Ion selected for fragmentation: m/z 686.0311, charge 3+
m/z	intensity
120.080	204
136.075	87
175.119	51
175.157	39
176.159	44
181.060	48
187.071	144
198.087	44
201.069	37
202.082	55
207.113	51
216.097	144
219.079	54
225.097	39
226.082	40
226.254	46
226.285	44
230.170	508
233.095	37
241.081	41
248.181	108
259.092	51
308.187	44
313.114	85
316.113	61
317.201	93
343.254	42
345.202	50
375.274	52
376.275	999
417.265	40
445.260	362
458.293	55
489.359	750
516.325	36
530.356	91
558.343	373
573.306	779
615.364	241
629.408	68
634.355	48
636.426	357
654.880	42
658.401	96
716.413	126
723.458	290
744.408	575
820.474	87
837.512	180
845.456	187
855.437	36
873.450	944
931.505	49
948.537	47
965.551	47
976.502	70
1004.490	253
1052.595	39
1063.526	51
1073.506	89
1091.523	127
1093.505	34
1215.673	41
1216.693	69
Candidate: (tmt)-SQIGEEMSQNSFIK(tmt)
ID confidence: firm, 99%
Lower-ranked matches: nothing close
Mods: a TMT 6/10/11-plex tag on the N-terminus and a TMT 6/10/11-plex tag on K14; Calculated monoisotopic mass: 2055.0712 Da; Intensity explained: 74%; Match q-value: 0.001; Protein: Apoptotic chromatin condensation inducer in the nucleus (ACIN1, Q9UKV3); Protein positions: 125-138; Species: Homo sapiens
Assigned peaks:
ion	m/z
F immonium	120.080
int GE	187.071
int SQ-H2O	198.087
int MS-H2O	201.069
int NS	202.082
int SQ	216.097
int MS	219.079
whole tag	230.170
int EE-H2O	241.081
int EE	259.092
int GEE	316.113
b1	317.201
y1	376.275
a2	417.265
b2	445.260
y2	489.359
b3	558.343
b4	615.364
y3	636.426
a5	716.413
y4	723.458
b5	744.408
y5-NH3	820.474
a6	845.456
b6-H2O	855.437
b6	873.450
y6-NH3	948.537
y6	965.551
b7	1004.490
y7	1052.595
a8	1063.526
b8-H2O	1073.506
b8	1091.523

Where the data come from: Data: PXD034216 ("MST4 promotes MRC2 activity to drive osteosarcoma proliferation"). Sample from Homo sapiens. The sample: strain: SaOS-2; material: osteosarcoma cells; tmt mix: MST4 overexpression and empty vector control, three replicates each. The proteins underwent trypsin digestion. Fragmentation by HCD; spectra measured on Orbitrap Fusion.